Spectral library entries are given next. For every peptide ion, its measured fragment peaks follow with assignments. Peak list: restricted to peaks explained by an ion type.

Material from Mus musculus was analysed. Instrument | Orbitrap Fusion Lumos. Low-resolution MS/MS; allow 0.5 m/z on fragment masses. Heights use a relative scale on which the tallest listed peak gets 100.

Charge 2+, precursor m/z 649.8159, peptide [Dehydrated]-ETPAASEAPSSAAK
129.11 26 y1-H2O
147.06 28 y1
185.13 12 a2
213.10 9 b2
218.18 23 y2
272.18 8 y3-NH3
282.26 7 a3
289.15 16 y3
292.19 57 b3-H2O
310.17 74 b3
353.16 18 a4
376.22 20 y4
381.19 76 b4
382.13 9 b4 13C
452.30 15 b5
463.23 9 y5
560.33 100 y6
561.32 22 y6 13C
585.36 8 y13-H2O 2+
631.31 49 y7
668.38 7 b7
760.34 27 y8
829.40 7 y9-H2O
847.41 59 y9
848.43 20 y9 13C
900.40 9 y10-H2O
918.44 31 y10
919.43 19 y10 13C
989.54 17 y11
990.54 9 y11 13C
Estimated confidence: firm, 99%

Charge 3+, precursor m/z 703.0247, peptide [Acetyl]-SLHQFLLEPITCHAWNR
159.06 21 imm. W
175.12 37 y1
243.09 30 b2
272.18 21 y2-NH3
342.17 47 y5 2+
380.19 43 b3
444.25 23 y7 2+
475.08 23 y3
490.21 20 b4-H2O
508.21 92 b4
509.10 31 b4 13C
546.21 36 y4
549.51 49 y9 2+
655.28 97 b5
656.26 49 b5 13C
683.31 39 y5
768.37 100 b6
769.23 52 b6 13C
786.22 42 y6
864.35 20 y14 2+ or b7-NH3
887.34 82 y7
1000.51 36 y8
1097.44 72 y9
1098.46 47 y9 13C
Estimated confidence: firm, 99%

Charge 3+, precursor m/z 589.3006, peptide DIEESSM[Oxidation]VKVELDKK
129.16 30 y1-H2O
147.09 13 y1
201.12 100 a2
229.14 11 b2
275.27 18 y2
390.26 3 y3
553.45 4 y9 2+
704.93 7 y12 2+
731.43 6 y6
769.47 5 y13 2+
859.50 5 y7
Estimated confidence: firm, 99%